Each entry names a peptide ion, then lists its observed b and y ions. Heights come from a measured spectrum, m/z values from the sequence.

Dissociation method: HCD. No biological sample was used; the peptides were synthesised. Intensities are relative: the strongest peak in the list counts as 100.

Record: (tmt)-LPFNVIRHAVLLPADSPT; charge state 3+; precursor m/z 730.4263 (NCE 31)
1603.00;1 [b12] 987.08;30 [b16++] 943.56;39 [b15++] 886.05;10 [b14++]
850.53;2 [b13++] 802.01;100 [b12++] 745.46;56 [b11++] 700.35;2 [y7]
688.92;19 [b10++] 639.39;9 [b9++] 603.87;2 [b8++] 587.27;17 [y6]
535.34;4 [b7++] 343.25;17 [b1] 304.15;10 [y3] 217.12;74 [y2]

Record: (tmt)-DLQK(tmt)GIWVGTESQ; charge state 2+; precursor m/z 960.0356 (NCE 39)
1398.85;1 [b8] 1299.78;5 [b7] 1113.70;13 [b6] 1000.62;18 [b5]
943.60;9 [b4] 887.00;1 [b12++] 843.48;11 [b11++] 778.96;5 [b10++]
728.44;15 [b9++] 699.93;15 [b8++] 650.39;55 [b7++] 620.29;2 [y6]
586.34;26 [b3] 557.36;100 [b6++] 521.22;2 [y5] 464.20;1 [y4]
458.28;27 [b2] 363.15;2 [y3] 345.20;77 [b1] 234.11;48 [y2]
147.08;35 [y1]

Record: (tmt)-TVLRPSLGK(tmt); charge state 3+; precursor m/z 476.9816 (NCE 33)
730.47;71 [y5] 699.47;4 [b4] 633.41;17 [y4] 549.86;21 [y8++]
546.38;29 [y3] 543.37;26 [b3] 527.33;2 [b8++] 500.33;6 [y7++]
498.82;5 [b7++] 443.79;3 [y6++] 442.28;6 [b6++] 433.30;83 [y2]
430.29;36 [b2] 376.28;34 [y1] 365.74;25 [y5++] 350.24;100 [b4++]
331.22;9 [b1]

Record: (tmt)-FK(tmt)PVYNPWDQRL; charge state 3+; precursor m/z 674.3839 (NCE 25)
1287.65;3 [y10] 1207.72;1 [b6] 1091.53;2 [y8] 928.46;3 [y7]
822.96;2 [y11++] 814.42;6 [y6] 803.45;100 [b9++] 745.93;3 [b8++]
644.33;1 [y10++] 604.37;27 [b6++] 547.34;10 [b5++] 531.29;1 [y4]
465.81;6 [b4++] 416.26;71 [y3] 407.71;4 [y6++] 377.24;2 [b1]
367.75;13 [b2++]

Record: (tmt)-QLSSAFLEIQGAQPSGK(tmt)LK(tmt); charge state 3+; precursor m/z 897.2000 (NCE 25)
1602.87;11 [b13] 1474.81;7 [b12] 1346.75;13 [b10] 1343.84;23 [y9]
1218.69;27 [b9] 1215.78;16 [y7] 1166.69;20 [y18++] 1157.66;24 [b18++]
1110.14;14 [y17++] 1105.61;43 [b8] 1101.12;11 [b17++] 1087.72;100 [y6]
1066.63;10 [y16++] 987.59;10 [y14++] 976.57;16 [b7] 914.06;13 [y13++]
863.48;35 [b6] 857.52;10 [y12++] 793.00;20 [y11++] 736.45;13 [y10++]
716.41;19 [b5] 672.42;24 [y9++] 645.38;6 [b4] 643.91;11 [y8++]
608.39;18 [y7++] 558.34;9 [b3] 544.37;66 [y6++] 489.36;8 [y2]
471.31;8 [b2] 376.28;30 [y1] 358.23;12 [b1]

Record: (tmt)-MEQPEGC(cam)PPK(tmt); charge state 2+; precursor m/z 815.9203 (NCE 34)
1061.46;35 [b7] 1013.53;58 [y7] 901.43;7 [b6] 844.41;20 [b5]
787.43;22 [y5] 730.41;8 [y4] 618.31;73 [b3] 570.38;100 [y3]
507.27;12 [y7++] 490.25;52 [b2] 473.33;23 [y2] 376.28;40 [y1]
361.21;17 [b1]

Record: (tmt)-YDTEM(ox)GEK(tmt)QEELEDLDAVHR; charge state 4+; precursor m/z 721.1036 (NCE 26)
1086.51;33 [b14++] 1028.99;17 [b13++] 964.47;17 [b12++] 954.46;33 [y8]
907.93;83 [b11++] 843.41;50 [b10++] 825.42;67 [y7] 778.89;33 [b9++]
738.35;50 [b4] 715.35;67 [y16+++] 714.86;83 [b8++] 710.39;33 [y6]
597.31;100 [y5] 482.28;33 [y4] 413.21;33 [y7++] 411.25;17 [y3]
355.70;33 [y6++] 312.18;33 [y2] 241.65;17 [y4++] 175.12;17 [y1]

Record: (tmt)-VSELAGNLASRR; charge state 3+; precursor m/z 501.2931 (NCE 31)
1173.63;1 [y11] 1171.65;3 [b10] 1084.62;1 [b9] 1013.58;3 [b8]
900.50;42 [b7] 844.47;4 [y8] 786.46;35 [b6] 773.44;8 [y7]
729.43;26 [b5] 716.42;4 [y6] 664.38;54 [b11++] 658.40;70 [b4]
602.37;8 [y5] 587.32;36 [y11++] 545.31;100 [b3] 543.80;5 [y10++]
489.29;41 [y4] 479.28;86 [y9++] 422.74;18 [y8++] 418.25;20 [y3]
416.27;9 [b2] 387.22;28 [y7++] 358.71;19 [y6++] 331.22;3 [y2]
329.24;19 [b1] 301.69;20 [y5++] 245.15;12 [y4++] 209.63;4 [y3++]
175.12;81 [y1] 166.11;4 [y2++]

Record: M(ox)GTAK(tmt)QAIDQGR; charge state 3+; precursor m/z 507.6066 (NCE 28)
787.41;45 [y7] 734.41;6 [b5] 687.39;37 [y11++] 659.35;84 [y6]
658.88;39 [y10++] 608.35;100 [y9++] 588.31;90 [y5] 581.31;10 [b9++]
572.84;63 [y8++] 523.80;10 [b8++] 475.23;69 [y4] 467.25;27 [b7++]
431.74;19 [b6++] 394.21;7 [y7++] 367.71;36 [b5++] 360.20;40 [y3]
306.11;16 [b3] 205.06;42 [b2] 175.12;22 [y1]

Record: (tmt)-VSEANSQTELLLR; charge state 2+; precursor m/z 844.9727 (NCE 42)
1360.71;24 [y12] 1288.66;7 [b10] 1273.67;7 [y11] 1175.57;21 [b9]
1144.63;21 [y10] 1073.59;7 [y9] 1046.53;8 [b8] 959.55;14 [y8]
945.48;21 [b7] 872.52;6 [y7] 817.43;24 [b6] 744.46;20 [y6]
730.39;49 [b5] 643.41;9 [y5] 616.35;56 [b4] 545.31;56 [b3]
514.37;49 [y4] 416.27;30 [b2] 401.29;12 [y3] 329.24;58 [b1]
288.20;15 [y2] 175.12;100 [y1]

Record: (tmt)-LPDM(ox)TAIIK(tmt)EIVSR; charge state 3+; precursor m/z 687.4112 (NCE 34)
1186.77;1 [y8] 1073.69;2 [y7] 987.54;2 [b7] 960.60;2 [y6]
943.56;7 [b13++] 900.04;3 [b12++] 874.45;4 [b6] 859.49;46 [y13++]
850.51;3 [b11++] 810.96;1 [y12++] 793.97;9 [b10++] 753.45;24 [y11++]
729.44;4 [b9++] 679.93;8 [y10++] 629.41;33 [y9++] 603.35;4 [y5]
593.89;5 [y8++] 555.33;30 [b3] 537.35;8 [y7++] 480.81;4 [y6++]
474.30;16 [y4] 361.22;4 [y3] 343.25;100 [b1] 262.15;6 [y2]
175.12;21 [y1]

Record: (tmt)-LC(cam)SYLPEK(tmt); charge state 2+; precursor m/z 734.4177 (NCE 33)
1125.58;18 [y7] 1092.56;8 [b7] 965.55;8 [y6] 878.52;8 [y5]
866.46;53 [b5] 753.38;40 [b4] 715.46;21 [y4] 602.37;100 [y3]
590.32;16 [b3] 505.32;3 [y2] 503.28;16 [b2] 376.28;30 [y1]
343.25;33 [b1]

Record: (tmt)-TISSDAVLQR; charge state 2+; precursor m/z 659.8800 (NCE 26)
1144.64;26 [b9] 1016.58;22 [b8] 988.54;26 [y9] 903.50;41 [b7]
875.46;22 [y8] 804.43;22 [b6] 788.43;7 [y7] 733.39;89 [b5]
586.37;100 [y5] 531.33;7 [b3] 444.30;15 [b2] 331.22;19 [b1]
303.18;4 [y2] 175.12;41 [y1]

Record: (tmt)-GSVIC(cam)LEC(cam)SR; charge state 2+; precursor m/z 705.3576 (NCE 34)
1235.60;13 [b9] 1148.56;10 [b8] 1123.52;17 [y9] 1036.49;14 [y8]
988.53;64 [b7] 937.42;35 [y7] 859.49;42 [b6] 824.34;37 [y6]
746.41;85 [b5] 664.31;17 [y5] 586.38;100 [b4] 551.22;14 [y4]
473.29;76 [b3] 422.18;77 [y3] 374.22;49 [b2] 287.19;29 [b1]
262.15;23 [y2] 175.12;79 [y1]